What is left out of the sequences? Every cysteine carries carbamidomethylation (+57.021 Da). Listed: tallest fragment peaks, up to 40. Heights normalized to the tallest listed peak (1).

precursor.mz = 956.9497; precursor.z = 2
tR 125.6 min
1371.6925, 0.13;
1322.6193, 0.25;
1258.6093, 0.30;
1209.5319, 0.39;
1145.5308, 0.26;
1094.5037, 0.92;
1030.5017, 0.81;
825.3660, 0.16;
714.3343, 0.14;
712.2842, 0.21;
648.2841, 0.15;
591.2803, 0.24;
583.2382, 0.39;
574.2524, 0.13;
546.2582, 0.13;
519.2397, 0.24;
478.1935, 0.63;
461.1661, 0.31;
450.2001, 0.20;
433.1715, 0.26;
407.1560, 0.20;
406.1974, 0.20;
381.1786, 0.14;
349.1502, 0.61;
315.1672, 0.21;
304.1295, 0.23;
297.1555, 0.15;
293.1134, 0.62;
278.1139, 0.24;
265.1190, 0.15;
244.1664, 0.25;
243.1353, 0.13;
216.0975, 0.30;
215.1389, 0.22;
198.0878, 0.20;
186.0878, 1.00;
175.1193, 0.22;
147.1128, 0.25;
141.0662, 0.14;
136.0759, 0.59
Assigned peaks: 147.1128 is y1; 381.1786 is y3; 583.2382 is y5; 712.2842 is y6; 825.3660 is y7; 1094.5037 is y10; 1209.5319 is y11; 1322.6193 is y12; 186.0878 is b2; 349.1502 is b3; 478.1935 is b4; 591.2803 is b5; 519.2397 is y5-CH4SO; 648.2841 is y6-CH4SO; 1030.5017 is y10-CH4SO; 1145.5308 is y11-CH4SO; 1258.6093 is y12-CH4SO; 1371.6925 is y13-CH4SO; 461.1661 is b4-NH3; 574.2524 is b5-NH3; 450.2001 is a4; 215.1389 is int EI-CO; 243.1353 is int EI; 265.1190 is int YE-CO; 278.1139 is int NY; 293.1134 is int YE; 406.1974 is int YEI; 407.1560 is int NYE; 136.0759 is immonium Y
Proposed sequence: ANYEILDPTALESDM(ox)SK
Probability correct: 0.99
Other candidates: none
PTMs: oxidation on M15
Chemical formula: C81H129N19O32S
Explained intensity: 82%
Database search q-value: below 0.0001
Protein's organism: Caenorhabditis elegans
Residues the ladder does not order: A1-N2, P8-A10, S13-D14, M15-S16

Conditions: The study covers Caenorhabditis elegans and Homo sapiens. The digest was prepared with trypsin. The fragmentation method was HCD, and the measurements were made on Q Exactive HF.